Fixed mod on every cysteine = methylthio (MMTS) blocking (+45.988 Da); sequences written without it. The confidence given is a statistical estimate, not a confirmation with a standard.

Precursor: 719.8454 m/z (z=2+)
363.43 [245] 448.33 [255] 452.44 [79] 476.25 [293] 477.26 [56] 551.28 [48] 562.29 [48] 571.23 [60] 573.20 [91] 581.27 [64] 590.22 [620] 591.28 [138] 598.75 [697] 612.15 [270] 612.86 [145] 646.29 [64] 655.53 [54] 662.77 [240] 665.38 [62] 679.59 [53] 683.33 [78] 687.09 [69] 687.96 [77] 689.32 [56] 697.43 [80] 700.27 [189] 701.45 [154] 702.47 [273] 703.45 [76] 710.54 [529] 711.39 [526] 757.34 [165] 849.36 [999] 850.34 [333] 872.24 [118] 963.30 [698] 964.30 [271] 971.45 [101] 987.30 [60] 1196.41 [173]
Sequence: [-17.0265]-QHNINPSNVNYR (secure)
Monoisotopic mass: 1437.6749 Da | Matched intensity: 59% | Bond coverage: 7 of 11 | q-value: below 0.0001 | Protein: S-methyl-5'-thioadenosine phosphorylase (BEMITA_LOCUS1461, A0A9P0EY71) | Organism: Bemisia tabaci | Observed mass: 1437.676 Da
Peak assignments:
y3: 452.44
y4: 551.28
y5: 665.38
y7: 849.36
y8: 963.30
b3: 363.43
b4: 476.25
b5: 590.22
b6: 687.09
b9: 987.30
y11-H2O^2: 655.53
b5-NH3: 573.20
b7-NH3: 757.34
a4: 448.33
a5: 562.29
precursor-H2O^2: 710.54
b4 iso1: 477.26
b5 iso1: 591.28
y7 iso1: 850.34
y8 iso1: 964.30

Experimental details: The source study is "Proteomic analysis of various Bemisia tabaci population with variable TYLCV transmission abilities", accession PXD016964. The material is from Bemisia tabaci. Sample conditions: material: whole adult insects; medium: cotton seedlings. Proteolytic enzyme: trypsin. Spectrometer: LTQ Orbitrap Velos. Expect fragment mass errors of up to 0.5 m/z.